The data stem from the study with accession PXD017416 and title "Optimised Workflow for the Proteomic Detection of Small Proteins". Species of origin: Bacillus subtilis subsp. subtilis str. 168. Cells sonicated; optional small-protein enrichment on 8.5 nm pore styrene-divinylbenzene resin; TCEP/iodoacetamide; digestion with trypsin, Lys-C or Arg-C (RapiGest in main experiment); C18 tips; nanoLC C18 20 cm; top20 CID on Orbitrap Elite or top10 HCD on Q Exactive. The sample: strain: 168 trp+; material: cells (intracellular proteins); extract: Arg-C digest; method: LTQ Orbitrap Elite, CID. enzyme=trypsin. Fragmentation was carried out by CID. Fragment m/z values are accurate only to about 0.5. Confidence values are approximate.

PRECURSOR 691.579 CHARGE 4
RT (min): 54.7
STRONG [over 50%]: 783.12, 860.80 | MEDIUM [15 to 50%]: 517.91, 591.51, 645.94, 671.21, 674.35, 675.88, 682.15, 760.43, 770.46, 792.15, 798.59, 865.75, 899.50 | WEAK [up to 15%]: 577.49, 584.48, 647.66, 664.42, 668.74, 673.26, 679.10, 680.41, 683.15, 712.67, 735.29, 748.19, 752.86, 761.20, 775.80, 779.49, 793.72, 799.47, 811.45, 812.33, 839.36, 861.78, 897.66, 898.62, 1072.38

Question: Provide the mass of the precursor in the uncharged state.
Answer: Mass (neutral) 2762.287 Da, computed as (m/z − 1.00728) × 4.

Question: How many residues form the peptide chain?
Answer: Peptide length = 22 residues.

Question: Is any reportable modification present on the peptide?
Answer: Yes, specifically oxidation on M20.

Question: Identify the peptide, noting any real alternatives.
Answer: ALGEHLFEHFIEAKEIEWDM[+15.9949]FR (prob. 0.98)

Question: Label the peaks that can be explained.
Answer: b_9^2 (517.91); y_4 (584.48); b_10^2 (591.51); y_10^2 (671.21); b_12^2 (712.67); b_13^2 (748.19); y_5 (770.46); y_12-H2O^2 (783.12); y_12^2 (792.15); y_18^3 (798.59); y_20^3 (860.80); y_13^2 (865.75); b_8 (897.66); y_6 (899.50); y_16^2 (1072.38)

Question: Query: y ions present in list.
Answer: y4, y5, y6, y10, y12, y13, y16, y18 and y20.

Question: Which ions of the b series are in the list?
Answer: b8, b9, b10, b12 and b13.

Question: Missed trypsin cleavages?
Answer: The count is 1, after K14.